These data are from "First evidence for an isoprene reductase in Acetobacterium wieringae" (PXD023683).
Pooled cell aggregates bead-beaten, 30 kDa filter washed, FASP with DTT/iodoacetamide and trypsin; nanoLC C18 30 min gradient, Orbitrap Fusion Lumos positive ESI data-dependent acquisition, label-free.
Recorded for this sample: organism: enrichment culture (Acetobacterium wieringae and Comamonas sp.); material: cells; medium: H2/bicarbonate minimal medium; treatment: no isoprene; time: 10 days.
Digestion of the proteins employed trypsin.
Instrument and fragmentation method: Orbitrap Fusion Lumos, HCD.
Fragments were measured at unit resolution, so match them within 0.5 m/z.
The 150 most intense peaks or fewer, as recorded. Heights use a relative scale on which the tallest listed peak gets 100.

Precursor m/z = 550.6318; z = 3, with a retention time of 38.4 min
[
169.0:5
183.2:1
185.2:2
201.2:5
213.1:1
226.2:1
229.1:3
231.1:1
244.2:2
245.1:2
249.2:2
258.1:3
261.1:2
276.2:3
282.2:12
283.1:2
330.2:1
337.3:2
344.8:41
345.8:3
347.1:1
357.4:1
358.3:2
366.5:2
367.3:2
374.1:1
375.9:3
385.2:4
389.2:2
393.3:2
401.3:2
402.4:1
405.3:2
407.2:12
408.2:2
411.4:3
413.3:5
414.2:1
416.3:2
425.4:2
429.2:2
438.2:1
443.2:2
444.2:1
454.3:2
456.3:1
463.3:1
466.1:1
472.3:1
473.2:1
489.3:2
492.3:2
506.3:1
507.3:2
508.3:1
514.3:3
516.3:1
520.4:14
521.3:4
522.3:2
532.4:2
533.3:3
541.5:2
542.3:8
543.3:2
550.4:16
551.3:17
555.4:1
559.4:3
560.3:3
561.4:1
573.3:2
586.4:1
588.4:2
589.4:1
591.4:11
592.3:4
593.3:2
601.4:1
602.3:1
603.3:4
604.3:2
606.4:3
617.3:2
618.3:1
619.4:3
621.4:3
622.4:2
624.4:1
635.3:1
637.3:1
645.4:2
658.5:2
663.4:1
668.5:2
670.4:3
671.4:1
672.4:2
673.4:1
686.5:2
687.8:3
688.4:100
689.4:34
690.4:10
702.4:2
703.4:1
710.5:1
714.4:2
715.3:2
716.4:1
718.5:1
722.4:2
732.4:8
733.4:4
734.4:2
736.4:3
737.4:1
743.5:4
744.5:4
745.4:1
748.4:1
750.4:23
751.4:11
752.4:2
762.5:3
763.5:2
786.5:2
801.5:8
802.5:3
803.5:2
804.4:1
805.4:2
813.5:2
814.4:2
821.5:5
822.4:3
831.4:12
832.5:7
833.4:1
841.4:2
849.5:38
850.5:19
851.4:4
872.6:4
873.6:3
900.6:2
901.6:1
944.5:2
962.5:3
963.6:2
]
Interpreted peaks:
m/z 276.2: y2 +EK
m/z 591.4: y5 +ALM
m/z 688.4: y6 +P
m/z 344.8: y6^2+
m/z 801.5: y7 +I
m/z 401.3: y7^2+
m/z 900.6: y8 +V
m/z 621.4: b5
m/z 750.4: b6 +E
m/z 849.5: b7 +V
m/z 962.5: b8 +I
m/z 670.4: y6-H2O
m/z 732.4: b6-H2O
m/z 831.4: b7-H2O
m/z 407.2: y3 or b3
m/z 520.4: y4 or b4
m/z 592.3: y5 isotope
m/z 622.4: b5 isotope
m/z 671.4: y6-H2O isotope
m/z 689.4: y6 isotope
m/z 751.4: b6 isotope
m/z 802.5: y7 isotope
m/z 850.5: b7 isotope
m/z 901.6: y8 isotope
m/z 963.6: b8 isotope
Putative peptide: DKYLTEVIPALMEK [0.99]
Modifications: none | Monoisotopic mass: 1648.8746 Da | Share of listed intensity explained: 53% | Bonds covered: 6 of 13 | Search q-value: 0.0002 | Precursor neutral mass: 1648.874 Da | Order not fixed by the main ion series: D1-T5, A10-M12, E13-K14